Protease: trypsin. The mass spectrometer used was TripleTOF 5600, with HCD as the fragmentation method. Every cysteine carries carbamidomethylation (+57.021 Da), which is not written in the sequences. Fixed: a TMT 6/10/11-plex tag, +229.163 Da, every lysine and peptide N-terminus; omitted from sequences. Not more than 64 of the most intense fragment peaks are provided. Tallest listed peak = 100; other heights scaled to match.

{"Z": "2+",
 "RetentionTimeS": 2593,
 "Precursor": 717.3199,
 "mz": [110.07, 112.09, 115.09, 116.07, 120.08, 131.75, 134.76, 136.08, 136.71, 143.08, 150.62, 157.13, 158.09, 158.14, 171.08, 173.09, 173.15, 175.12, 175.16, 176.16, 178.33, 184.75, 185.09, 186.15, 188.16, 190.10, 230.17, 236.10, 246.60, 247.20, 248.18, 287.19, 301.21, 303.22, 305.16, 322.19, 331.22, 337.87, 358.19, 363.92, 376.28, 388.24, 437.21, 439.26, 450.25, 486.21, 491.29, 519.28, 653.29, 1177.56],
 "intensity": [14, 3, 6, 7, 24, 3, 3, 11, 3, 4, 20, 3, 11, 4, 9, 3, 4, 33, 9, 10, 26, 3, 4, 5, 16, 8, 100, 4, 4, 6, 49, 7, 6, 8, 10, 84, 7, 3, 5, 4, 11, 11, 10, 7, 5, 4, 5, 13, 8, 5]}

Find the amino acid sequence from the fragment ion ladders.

The precursor, m/z 717.3199 with charge state 2+, has neutral mass 1432.625 Da.

y ladder from the C-terminus, baseline water + proton = 19.018:
y1 175.12: +156.10 = R
y2 322.19: +147.07 = F
y3 437.21: +115.02 = D
y5 653.29: +216.08 = possibly D + T, or E + S
Mass difference, last y ion to MH+: 780.34 = a gap of unknown composition

b series from the N-terminal end, starting value H+ (1.007):
b1 331.22: +330.21 = T with the terminal +229.16
b2 388.24: +57.02 = G
b3 519.28: +131.04 = M

Across the two ladders, b 519.28 to the complement of y 653.29: 262.07 = possibly D + M(+15.99), or M + M

What the steps support is TGM[262.07 Da][216.08 Da]DFR; they leave the rest open.

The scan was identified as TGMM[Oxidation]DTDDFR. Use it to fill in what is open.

M[Oxidation]D weighs 262.062, for the gap of 262.07.
TD weighs 216.075, for the gap of 216.08.
The peptide's calculated mass is 1432.617 Da.

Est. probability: 0.98
Explained peaks: whole tag (230.17), y2 (322.19), y1 (175.12), immonium F (120.08), b3 (519.28), y1-NH3 (158.09), b2 (388.24), y2-NH3 (305.16), y3 (437.21), y5 (653.29), a1 (303.22), b1 (331.22), a3 (491.29), immonium R-NH3 (112.09)